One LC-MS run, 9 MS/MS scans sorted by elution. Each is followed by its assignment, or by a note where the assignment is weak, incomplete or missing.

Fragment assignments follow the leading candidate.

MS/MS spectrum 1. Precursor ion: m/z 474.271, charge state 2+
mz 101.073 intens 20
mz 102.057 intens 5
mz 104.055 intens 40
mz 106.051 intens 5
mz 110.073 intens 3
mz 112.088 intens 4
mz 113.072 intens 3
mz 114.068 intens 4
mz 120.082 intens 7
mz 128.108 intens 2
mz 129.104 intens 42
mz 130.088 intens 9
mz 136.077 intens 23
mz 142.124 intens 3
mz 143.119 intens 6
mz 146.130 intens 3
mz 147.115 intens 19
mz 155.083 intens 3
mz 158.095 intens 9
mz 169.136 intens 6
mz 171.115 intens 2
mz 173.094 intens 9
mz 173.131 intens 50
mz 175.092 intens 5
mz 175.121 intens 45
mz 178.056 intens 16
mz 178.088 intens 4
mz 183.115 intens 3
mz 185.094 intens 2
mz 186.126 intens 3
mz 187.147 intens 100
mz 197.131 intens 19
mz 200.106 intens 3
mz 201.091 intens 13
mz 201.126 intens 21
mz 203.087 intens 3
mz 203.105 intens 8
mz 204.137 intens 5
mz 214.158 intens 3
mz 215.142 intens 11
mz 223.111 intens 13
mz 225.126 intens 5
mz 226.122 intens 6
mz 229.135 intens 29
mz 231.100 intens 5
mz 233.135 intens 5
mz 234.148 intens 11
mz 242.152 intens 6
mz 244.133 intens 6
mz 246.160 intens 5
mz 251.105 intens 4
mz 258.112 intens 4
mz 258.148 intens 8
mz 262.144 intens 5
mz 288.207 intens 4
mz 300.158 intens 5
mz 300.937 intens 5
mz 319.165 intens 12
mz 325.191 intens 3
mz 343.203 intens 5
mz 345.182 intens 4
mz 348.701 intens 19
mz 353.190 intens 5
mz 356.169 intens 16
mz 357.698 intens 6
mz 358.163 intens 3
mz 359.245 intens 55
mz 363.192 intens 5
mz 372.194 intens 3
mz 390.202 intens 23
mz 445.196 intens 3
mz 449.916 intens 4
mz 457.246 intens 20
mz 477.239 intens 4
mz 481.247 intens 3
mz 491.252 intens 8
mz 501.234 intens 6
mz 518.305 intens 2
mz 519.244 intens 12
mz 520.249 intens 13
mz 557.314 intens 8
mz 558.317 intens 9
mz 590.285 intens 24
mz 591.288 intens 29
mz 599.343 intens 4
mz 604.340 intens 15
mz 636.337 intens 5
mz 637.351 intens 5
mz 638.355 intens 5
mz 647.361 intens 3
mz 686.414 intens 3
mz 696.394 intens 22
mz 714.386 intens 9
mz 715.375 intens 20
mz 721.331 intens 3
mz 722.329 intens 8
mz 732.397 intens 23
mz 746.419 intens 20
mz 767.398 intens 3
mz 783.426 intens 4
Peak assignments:
mz,ion
101.073,imm. Q
102.057,imm. E
129.104,y1-H2O
130.088,y1-NH3
147.115,y1
187.147,a2
197.131,b2-H2O
215.142,b2
234.148,y2
325.191,b3-H2O
343.203,b3
345.182,y3-H2O
357.698,y6-H2O++
363.192,y3
491.252,y4
604.340,y5
714.386,y6-H2O
715.375,y6-NH3
732.397,y6
Suggested sequence: TIQIQESK with an M+1 precursor, 0.99
Molecular formula: C40H71N11O15; Observed mass: 946.527 Da (M+1 peak); Order not shown by the fragments: T1-I2

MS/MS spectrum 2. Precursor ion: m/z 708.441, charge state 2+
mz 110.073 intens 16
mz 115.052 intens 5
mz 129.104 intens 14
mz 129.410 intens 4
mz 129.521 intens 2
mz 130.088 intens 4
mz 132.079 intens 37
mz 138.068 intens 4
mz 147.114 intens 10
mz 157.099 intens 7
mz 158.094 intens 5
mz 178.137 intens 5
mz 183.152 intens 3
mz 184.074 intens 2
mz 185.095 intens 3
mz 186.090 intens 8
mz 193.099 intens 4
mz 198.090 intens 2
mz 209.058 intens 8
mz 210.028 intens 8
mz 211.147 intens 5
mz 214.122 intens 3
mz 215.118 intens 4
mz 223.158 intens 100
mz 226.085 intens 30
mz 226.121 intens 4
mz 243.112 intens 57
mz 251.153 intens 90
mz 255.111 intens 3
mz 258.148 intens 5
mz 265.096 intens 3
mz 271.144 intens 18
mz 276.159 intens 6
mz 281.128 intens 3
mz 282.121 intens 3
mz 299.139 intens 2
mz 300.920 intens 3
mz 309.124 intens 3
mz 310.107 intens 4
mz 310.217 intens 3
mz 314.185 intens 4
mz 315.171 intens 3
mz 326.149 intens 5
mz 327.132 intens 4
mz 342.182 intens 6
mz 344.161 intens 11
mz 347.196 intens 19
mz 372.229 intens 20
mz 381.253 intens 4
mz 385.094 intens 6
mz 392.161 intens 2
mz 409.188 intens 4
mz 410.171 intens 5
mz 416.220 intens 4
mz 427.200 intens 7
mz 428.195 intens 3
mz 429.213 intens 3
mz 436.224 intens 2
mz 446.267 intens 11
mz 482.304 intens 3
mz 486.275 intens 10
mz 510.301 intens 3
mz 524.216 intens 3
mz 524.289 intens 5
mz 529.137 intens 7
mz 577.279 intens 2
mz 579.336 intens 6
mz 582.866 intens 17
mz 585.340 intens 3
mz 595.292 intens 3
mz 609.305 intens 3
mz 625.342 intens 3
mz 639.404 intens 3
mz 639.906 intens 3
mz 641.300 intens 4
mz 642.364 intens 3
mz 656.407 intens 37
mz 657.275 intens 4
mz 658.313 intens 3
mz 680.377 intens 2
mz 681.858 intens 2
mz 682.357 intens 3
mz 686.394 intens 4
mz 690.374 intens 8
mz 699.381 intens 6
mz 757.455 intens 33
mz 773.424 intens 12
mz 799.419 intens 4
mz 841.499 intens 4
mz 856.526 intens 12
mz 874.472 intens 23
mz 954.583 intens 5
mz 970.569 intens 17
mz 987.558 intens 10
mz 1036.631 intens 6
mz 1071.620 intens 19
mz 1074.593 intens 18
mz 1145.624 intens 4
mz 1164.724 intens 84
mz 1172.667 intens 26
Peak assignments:
mz,ion
110.073,imm. H
129.104,y1-H2O
130.088,y1-NH3
147.114,y1
223.158,a2
251.153,b2
258.148,y2-H2O
276.159,y2
582.866,y10++
639.404,y11++
639.906,y11++ iso1
841.499,y7
954.583,y8
1164.724,y10
Suggested sequence: HIPLIAQRPIEK with an M+1 precursor, 0.99
Molecular formula: C65H111N19O16; Observed mass: 1414.867 Da (M+1 peak); Order not shown by the fragments: P3-L4, A6-I10

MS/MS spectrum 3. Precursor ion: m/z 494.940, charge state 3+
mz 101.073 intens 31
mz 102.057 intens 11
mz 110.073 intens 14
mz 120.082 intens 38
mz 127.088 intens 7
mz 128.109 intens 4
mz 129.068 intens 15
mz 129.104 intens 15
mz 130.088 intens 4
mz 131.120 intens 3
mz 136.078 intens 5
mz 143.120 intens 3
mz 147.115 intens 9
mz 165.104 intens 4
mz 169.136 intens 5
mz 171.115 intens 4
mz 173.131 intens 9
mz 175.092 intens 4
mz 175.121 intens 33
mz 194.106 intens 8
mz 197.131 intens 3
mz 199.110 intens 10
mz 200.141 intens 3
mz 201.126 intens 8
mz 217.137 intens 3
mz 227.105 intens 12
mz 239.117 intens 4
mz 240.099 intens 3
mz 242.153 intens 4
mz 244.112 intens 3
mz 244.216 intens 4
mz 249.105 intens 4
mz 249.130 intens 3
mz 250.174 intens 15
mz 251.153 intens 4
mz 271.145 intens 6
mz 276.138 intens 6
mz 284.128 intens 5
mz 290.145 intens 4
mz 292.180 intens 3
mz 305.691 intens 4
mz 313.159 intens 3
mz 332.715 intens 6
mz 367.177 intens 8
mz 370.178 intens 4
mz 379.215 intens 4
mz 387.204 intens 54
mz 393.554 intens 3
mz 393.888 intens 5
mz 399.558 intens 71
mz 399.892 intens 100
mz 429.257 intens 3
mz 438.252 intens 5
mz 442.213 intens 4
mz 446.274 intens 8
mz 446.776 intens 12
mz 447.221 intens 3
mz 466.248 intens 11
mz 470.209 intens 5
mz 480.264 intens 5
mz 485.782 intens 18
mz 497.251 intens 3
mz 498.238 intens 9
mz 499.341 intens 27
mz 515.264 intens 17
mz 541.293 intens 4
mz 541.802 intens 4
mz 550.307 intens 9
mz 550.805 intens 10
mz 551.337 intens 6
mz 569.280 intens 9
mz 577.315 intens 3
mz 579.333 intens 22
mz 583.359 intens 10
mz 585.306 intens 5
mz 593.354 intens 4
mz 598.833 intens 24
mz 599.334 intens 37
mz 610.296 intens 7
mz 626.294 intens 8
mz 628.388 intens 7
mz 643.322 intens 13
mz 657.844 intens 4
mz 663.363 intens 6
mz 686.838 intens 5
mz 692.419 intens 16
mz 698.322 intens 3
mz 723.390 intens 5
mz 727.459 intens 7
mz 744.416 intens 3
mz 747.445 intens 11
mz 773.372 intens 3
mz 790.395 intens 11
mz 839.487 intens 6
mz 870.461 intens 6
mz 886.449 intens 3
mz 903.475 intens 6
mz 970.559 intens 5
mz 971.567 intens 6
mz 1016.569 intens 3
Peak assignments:
mz,ion
101.073,imm. Q
110.073,imm. H
120.082,imm. F
173.131,a2
175.121,y1
194.106,y3++
201.126,b2
249.130,y4-H2O++
290.145,y2
313.159,y5-H2O++
367.177,TQH internal
370.178,y3-NH3
379.215,QHI internal
387.204,y3
438.252,a4
466.248,b4
480.264,TQHI internal
497.251,y4-H2O
498.238,y4-NH3
515.264,y4
551.337,a5
577.315,y9++
579.333,b5
626.294,y5-NH3
643.322,y5
692.419,b6
773.372,y6-NH3
790.395,y6
839.487,b7
886.449,y7-NH3
903.475,y7
1016.569,y8
Suggested sequence: VTQHIIFQQPDR with an M+1 precursor, 0.99
Molecular formula: C66H104N20O19; Observed mass: 1481.798 Da (M+1 peak); Order not shown by the fragments: V1-T2

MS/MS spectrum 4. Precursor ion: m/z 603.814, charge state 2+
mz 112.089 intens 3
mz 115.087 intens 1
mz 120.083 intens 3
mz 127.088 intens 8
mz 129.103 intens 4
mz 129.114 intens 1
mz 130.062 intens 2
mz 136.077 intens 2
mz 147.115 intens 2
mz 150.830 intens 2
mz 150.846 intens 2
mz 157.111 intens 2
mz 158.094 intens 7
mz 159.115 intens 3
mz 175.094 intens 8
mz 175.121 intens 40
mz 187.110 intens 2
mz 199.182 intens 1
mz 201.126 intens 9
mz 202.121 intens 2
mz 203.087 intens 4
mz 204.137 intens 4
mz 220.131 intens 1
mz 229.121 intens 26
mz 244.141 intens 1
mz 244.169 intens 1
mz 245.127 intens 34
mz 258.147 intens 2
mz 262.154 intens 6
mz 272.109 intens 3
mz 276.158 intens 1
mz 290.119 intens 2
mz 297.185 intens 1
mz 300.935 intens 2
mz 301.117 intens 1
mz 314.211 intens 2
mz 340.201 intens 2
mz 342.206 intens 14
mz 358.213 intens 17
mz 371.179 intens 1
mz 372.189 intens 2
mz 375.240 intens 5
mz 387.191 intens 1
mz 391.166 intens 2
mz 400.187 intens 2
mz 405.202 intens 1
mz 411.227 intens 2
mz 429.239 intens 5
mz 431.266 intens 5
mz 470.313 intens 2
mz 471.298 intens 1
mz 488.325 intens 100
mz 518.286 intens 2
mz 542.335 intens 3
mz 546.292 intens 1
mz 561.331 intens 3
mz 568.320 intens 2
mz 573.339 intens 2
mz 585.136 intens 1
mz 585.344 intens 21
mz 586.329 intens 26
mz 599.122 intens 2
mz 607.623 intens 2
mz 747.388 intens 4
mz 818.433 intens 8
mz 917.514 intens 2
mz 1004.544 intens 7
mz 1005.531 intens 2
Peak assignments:
mz,ion
129.103,y1-H2O
147.115,y1
175.094,a2
203.087,b2
258.147,y2-H2O
272.109,b3-H2O
276.158,y2
290.119,b3
371.179,b4-H2O
387.191,y3-H2O
405.202,y3
518.286,y4
747.388,y6
818.433,y7
917.514,y8
1004.544,y9
Suggested sequence: AMSVATQLEEK, 0.90
Molecular formula: C50H87N13O19S; Observed mass: 1205.613 Da; Order not shown by the fragments: A1-M2, T6-Q7

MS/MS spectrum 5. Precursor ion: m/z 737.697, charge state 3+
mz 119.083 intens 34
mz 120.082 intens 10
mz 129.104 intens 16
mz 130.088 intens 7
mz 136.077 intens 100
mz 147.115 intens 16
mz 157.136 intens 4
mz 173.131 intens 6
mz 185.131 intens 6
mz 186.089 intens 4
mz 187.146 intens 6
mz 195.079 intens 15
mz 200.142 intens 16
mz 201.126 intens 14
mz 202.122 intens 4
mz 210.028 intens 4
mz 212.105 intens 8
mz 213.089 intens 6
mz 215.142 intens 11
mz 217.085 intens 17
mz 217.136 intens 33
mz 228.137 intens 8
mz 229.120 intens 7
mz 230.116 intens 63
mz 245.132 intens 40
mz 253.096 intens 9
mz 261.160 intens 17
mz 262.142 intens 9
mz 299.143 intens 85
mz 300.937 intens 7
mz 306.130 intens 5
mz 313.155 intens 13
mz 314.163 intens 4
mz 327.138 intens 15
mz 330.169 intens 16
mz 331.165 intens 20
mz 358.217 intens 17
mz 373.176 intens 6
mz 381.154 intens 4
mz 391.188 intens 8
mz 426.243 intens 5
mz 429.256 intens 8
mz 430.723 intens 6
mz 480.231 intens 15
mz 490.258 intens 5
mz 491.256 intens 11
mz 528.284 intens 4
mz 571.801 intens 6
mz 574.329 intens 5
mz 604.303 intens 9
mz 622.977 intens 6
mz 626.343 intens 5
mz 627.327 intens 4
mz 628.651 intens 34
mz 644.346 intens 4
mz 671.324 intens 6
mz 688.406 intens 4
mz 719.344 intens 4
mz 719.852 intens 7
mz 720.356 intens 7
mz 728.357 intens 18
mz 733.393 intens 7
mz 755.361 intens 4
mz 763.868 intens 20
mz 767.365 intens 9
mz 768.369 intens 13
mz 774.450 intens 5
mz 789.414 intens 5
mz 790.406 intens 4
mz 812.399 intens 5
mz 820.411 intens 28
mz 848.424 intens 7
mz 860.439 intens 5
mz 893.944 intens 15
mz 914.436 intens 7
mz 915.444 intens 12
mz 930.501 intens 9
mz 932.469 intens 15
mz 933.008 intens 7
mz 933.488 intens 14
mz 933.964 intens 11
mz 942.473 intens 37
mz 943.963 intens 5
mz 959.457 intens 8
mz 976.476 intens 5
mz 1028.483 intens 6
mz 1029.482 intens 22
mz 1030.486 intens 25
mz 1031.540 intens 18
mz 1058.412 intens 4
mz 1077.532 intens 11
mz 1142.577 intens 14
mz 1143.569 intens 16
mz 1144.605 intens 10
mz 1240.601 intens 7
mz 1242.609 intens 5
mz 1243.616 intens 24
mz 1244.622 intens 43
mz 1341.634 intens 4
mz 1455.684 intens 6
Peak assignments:
mz,ion
120.082,imm. F
129.104,y1-H2O
130.088,y1-NH3
136.077,imm. Y
147.115,y1
261.160,y2
299.143,a2
327.138,b2
358.217,PFL internal
373.176,y3-NH3
429.256,PFLA internal
480.231,y8-NH3++
491.256,y4
628.651,y16+++
644.346,PFLANT internal
671.324,y11++
719.344,y12-H2O++
719.852,y12-H2O++ iso1
720.356,y12-H2O++ iso2
728.357,y12++
733.393,y6
755.361,y13-NH3++
763.868,y13++
820.411,y14++
848.424,y7
893.944,y15++
933.964,y16-NH3++
942.473,y16++
959.457,y8-NH3
976.476,y8
1077.532,y9
1240.601,y10
1341.634,y11
1455.684,y12
Suggested sequence: YYPFLANTYTQDNKTENK with an M+1 precursor, 0.99
Molecular formula: C100H144N24O33; Observed mass: 2210.069 Da (M+1 peak); Order not shown by the fragments: N13-K14, T15-E16

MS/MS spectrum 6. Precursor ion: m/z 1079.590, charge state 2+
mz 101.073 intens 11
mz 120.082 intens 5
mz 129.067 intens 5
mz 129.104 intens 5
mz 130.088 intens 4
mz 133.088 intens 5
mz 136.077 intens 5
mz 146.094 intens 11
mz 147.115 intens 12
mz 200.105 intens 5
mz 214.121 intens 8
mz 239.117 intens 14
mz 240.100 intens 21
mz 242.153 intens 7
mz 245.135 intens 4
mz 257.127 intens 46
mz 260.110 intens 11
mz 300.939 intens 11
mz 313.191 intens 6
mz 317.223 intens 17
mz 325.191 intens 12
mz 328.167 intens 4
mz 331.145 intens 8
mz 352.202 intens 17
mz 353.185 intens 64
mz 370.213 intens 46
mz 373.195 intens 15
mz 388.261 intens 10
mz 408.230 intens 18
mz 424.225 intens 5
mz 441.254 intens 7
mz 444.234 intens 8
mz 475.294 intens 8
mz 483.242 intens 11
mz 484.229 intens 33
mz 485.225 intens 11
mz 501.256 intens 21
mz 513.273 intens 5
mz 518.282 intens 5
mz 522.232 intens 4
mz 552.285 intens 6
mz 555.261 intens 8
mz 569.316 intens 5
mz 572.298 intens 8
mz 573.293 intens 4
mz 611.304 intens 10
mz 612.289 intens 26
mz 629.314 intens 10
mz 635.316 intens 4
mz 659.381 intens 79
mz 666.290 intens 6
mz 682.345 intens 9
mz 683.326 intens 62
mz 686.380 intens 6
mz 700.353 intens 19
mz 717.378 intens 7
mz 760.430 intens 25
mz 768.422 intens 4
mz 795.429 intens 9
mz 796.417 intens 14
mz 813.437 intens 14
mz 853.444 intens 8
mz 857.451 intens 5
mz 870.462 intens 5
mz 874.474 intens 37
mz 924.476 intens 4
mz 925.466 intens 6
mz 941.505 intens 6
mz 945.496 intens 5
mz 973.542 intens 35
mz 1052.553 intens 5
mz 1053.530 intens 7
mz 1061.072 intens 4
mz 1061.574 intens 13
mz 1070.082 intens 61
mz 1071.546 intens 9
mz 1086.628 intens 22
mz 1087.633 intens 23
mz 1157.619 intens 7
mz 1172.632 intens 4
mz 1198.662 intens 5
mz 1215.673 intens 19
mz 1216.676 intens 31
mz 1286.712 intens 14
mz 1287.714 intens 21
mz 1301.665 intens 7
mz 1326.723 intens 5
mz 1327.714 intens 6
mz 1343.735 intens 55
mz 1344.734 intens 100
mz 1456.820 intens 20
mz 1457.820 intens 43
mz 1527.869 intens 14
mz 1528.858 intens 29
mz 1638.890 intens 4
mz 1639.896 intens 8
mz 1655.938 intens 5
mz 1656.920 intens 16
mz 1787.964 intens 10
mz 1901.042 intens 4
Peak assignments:
mz,ion
101.073,a1
129.067,GA internal
129.104,y1-H2O
130.088,y1-NH3
147.115,y1
200.105,QA internal
214.121,VN internal
239.117,b2-H2O
240.100,b2-NH3
242.153,QL internal
245.135,LM internal
257.127,b2
260.110,MQ internal
313.191,QAL internal
317.223,y3
352.202,b3-H2O
353.185,b3-NH3
370.213,b3
373.195,QLM internal
388.261,y4
444.234,LMQA internal
475.294,y5
483.242,b4-H2O
484.229,b4-NH3
501.256,b4
513.273,PSSAGI internal
611.304,b5-H2O
612.289,b5-NH3
629.314,b5
659.381,y7
682.345,b6-H2O
683.326,b6-NH3
700.353,b6
760.430,y8
795.429,b7-H2O
796.417,b7-NH3
813.437,b7
857.451,y9-NH3
870.462,b8
874.474,y9
924.476,b9-NH3
941.505,b9
973.542,y10
1070.082,precursor-NH3++
1086.628,y11
1087.633,y11 iso1
1215.673,y12
1216.676,y12 iso1
1286.712,y13
1287.714,y13 iso1
1343.735,y14
1344.734,y14 iso1
1456.820,y15
1457.820,y15 iso1
1527.869,y16
1638.890,y17-NH3
1639.896,y17-NH3 iso1
Suggested sequence: QQLMQALGAEIVNTPSSAGIK with an M+2 precursor, 0.99
Molecular formula: C92H158N26O31S; Observed mass: 2157.165 Da (M+2 peak); Order not shown by the fragments: P15-S16, G19-I20

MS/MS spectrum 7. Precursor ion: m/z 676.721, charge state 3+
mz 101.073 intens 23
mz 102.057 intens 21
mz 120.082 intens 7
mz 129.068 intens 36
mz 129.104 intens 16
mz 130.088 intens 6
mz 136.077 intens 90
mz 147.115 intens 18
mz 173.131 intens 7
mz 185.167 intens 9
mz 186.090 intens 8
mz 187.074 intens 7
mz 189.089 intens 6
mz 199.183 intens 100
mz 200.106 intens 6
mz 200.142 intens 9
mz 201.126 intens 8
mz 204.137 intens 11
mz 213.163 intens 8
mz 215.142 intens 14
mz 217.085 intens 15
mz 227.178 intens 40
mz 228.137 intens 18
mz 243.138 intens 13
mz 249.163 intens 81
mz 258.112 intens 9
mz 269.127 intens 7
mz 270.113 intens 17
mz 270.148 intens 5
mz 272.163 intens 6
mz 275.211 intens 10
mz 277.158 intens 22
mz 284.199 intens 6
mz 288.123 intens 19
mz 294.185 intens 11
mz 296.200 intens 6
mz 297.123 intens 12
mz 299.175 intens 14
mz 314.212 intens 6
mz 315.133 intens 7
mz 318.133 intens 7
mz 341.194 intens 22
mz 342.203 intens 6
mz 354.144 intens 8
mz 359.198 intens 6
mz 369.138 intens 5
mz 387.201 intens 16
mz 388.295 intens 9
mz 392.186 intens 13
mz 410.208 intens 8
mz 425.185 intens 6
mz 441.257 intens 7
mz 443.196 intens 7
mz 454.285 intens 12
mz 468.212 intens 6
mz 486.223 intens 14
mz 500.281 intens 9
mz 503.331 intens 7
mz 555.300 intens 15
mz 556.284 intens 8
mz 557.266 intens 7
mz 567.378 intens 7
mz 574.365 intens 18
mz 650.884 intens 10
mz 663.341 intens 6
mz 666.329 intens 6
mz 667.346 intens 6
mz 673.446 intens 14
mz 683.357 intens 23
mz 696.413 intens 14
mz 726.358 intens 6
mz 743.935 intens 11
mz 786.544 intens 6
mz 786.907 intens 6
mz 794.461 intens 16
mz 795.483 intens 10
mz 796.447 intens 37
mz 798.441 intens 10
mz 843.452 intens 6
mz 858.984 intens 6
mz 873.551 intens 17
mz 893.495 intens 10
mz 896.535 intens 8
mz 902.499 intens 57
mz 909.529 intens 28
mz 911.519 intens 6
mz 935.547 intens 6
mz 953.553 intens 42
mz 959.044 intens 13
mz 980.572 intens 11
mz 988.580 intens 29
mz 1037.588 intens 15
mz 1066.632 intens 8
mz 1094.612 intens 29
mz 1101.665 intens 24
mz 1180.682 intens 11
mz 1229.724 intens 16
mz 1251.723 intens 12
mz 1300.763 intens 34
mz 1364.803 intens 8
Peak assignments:
mz,ion
102.057,imm. E
129.104,y1-H2O
130.088,y1-NH3
136.077,imm. Y
147.115,y1
204.137,y2
249.163,a2
270.113,DTA-H2O internal
272.163,TAV internal
277.158,b2
284.199,AVL internal
288.123,DTA internal
299.175,LAN internal
341.194,y3
392.186,b3
454.285,y4
663.341,b6
696.413,y6
795.483,y7
896.535,y8
935.547,y9-H2O
953.553,y9
1066.632,y10
1180.682,y11
1251.723,y12
1364.803,y13
Suggested sequence: YLDTAVLANLGTVEIIHGK with an M+1 precursor, 0.99
Molecular formula: C92H151N23O28; Observed mass: 2027.141 Da (M+1 peak); Order not shown by the fragments: Y1-L2, T4-V6, E14-I15

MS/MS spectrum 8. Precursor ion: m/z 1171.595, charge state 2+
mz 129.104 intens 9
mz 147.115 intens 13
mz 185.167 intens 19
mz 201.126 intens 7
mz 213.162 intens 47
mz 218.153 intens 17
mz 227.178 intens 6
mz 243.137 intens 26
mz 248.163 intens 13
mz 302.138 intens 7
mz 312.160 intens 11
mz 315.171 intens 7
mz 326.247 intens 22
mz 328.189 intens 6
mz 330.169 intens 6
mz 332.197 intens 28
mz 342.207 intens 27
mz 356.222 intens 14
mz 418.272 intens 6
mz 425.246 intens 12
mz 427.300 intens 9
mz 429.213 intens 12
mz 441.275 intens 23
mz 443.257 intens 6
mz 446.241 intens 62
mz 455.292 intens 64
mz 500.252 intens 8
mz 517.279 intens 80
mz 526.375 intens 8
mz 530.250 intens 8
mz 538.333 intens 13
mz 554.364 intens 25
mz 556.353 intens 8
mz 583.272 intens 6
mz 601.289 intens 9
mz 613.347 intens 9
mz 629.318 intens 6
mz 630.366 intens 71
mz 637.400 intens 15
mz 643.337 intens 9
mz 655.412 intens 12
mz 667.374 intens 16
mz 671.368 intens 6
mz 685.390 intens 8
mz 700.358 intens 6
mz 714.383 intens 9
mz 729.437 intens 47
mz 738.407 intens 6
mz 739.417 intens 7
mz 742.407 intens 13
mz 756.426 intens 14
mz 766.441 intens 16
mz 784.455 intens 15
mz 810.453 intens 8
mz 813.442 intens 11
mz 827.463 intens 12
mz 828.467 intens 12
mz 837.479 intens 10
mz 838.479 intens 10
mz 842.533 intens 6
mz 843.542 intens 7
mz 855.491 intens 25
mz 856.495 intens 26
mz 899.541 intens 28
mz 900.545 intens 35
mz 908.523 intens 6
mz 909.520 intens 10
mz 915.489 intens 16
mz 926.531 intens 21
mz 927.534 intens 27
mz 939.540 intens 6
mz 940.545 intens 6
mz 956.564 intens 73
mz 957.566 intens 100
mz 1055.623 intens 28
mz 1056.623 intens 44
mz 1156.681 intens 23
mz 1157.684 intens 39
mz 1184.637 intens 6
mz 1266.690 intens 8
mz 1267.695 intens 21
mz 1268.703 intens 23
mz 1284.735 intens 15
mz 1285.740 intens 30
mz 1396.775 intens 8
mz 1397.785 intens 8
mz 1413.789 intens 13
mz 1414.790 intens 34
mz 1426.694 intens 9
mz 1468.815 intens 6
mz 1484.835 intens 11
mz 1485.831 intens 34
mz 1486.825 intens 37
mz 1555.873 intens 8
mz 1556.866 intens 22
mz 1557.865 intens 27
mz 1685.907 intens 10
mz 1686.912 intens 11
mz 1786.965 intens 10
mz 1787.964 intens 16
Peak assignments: no ion series assigned
Suggested sequence: none found
Observed mass: 2341.175 Da

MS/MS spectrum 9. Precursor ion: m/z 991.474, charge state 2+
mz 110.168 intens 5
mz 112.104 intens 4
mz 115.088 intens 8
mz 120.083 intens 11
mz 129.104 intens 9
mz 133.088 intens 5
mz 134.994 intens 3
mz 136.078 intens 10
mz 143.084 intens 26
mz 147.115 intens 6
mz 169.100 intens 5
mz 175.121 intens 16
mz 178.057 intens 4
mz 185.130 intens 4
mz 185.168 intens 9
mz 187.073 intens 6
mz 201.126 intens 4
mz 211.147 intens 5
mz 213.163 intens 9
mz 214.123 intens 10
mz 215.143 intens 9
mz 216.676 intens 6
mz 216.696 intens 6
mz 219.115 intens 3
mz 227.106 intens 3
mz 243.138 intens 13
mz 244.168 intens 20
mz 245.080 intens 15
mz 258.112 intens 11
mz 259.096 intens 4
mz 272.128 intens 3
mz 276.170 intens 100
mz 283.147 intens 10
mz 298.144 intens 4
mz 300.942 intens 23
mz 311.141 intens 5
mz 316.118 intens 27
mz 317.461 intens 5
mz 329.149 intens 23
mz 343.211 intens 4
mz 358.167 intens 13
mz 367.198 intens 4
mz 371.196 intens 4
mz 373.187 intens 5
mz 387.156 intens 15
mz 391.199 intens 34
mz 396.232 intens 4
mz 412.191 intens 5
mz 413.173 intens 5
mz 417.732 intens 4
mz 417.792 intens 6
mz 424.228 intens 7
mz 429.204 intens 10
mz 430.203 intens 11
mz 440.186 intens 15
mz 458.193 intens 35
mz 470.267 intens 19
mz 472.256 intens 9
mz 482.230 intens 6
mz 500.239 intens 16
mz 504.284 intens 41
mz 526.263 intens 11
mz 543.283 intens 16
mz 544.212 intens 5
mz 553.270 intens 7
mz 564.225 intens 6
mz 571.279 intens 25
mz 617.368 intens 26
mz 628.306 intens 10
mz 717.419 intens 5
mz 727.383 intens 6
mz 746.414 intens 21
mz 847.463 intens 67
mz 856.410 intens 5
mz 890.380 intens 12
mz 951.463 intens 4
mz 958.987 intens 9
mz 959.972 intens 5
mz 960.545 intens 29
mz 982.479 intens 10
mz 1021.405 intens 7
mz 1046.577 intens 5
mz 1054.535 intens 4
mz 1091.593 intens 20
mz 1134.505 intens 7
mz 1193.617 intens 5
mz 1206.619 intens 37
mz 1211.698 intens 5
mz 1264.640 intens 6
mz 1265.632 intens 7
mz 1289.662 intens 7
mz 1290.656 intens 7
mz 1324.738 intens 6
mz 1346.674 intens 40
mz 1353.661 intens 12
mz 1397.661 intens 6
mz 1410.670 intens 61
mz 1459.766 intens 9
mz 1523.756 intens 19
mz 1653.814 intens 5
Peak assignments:
mz,ion
115.088,a2
143.084,b2
175.121,y1
187.073,AD internal
214.123,b3
215.143,IT internal
243.138,EL internal
245.080,DE internal
258.112,AAD internal
276.170,y2
311.141,b4-H2O
316.118,ADE internal
329.149,b4
358.167,DEL internal
373.187,y3-H2O
387.156,AADE internal
391.199,y3
429.204,ADEL internal
440.186,b5-H2O
458.193,b5
504.284,y4
543.283,a6
553.270,b6-H2O
571.279,b6
617.368,y5
628.306,b7
746.414,y6
847.463,y7
890.380,b9
960.545,y8
982.479,precursor-NH3++
1021.405,b10
1091.593,y9
1134.505,b11
1206.619,y10
1289.662,y11-CH4SO
1290.656,y11-CH4SO iso1
1346.674,y12-CH4SO
1353.661,y11
1410.670,y12
1459.766,y13-CH4SO
1523.756,y13
Suggested sequence: AAADELGM(+15.99)DMITEILDTR with an M+1 precursor, 0.99
Molecular formula: C81H137N21O32S2; Observed mass: 1980.933 Da (M+1 peak); Order not shown by the fragments: none

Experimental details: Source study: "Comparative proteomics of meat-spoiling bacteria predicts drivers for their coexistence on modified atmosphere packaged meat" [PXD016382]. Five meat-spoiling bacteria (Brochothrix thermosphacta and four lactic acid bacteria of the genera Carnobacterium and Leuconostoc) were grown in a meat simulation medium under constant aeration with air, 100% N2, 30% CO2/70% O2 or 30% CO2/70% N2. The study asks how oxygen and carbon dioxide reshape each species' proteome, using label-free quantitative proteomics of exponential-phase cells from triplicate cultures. Digest: trypsin. Acquisition: HCD on Q Exactive HF-X.